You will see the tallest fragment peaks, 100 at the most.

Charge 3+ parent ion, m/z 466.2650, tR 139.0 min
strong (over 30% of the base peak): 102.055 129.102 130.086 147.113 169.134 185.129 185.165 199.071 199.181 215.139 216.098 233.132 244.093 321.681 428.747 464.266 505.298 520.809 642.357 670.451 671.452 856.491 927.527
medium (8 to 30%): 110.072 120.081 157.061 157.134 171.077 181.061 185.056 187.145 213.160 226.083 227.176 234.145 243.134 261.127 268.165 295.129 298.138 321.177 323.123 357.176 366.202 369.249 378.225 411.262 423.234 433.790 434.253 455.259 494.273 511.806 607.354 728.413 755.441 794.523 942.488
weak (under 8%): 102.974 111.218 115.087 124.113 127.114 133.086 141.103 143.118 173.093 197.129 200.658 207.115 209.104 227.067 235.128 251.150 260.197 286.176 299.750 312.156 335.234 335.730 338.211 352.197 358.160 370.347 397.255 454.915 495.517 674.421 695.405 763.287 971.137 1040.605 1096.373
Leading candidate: NEILATLHAISSK
Assignment confidence: confident
Modifications: none
Molecular formula: C61H105N17O20
Bonds covered: 10 of 12
Species: Homo sapiens
Neutral mass: 1395.773 Da
Residues the ladder does not order: N1-E2, A9-I10
Assignments: y1 = 147.113, y2 = 234.145, y3 = 321.177, y5 = 505.298, y6^2 = 321.681, y7^2 = 378.225, y8 = 856.491, y8^2 = 428.747, y9 = 927.527, y9^2 = 464.266, y10 = 1040.605, y10^2 = 520.809, b2 = 244.093, b3 = 357.176, y1-H2O = 129.102, y1-NH3 = 130.086, y9-H2O^2 = 455.259, y10-H2O^2 = 511.806, b2-H2O = 226.083, b2-NH3 = 227.067, a2 = 216.098, LA-CO internal = 157.134, AT internal = 173.093, LA internal = 185.129, TL-CO internal = 187.145, TL-H2O internal = 197.129, IL-CO internal = 199.181, HA internal = 209.104, TL internal = 215.139, IL internal = 227.176, EI internal = 243.134, LH internal = 251.150, LAT-H2O internal = 268.165, LAT internal = 286.176, TLH internal = 352.197, ATLH internal = 423.234, E immonium = 102.055, H immonium = 110.072

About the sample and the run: The sample analysed here came from Homo sapiens. Sample conditions: method: Q Exactive, LC-MS/MS. MS/MS fragmentation: HCD.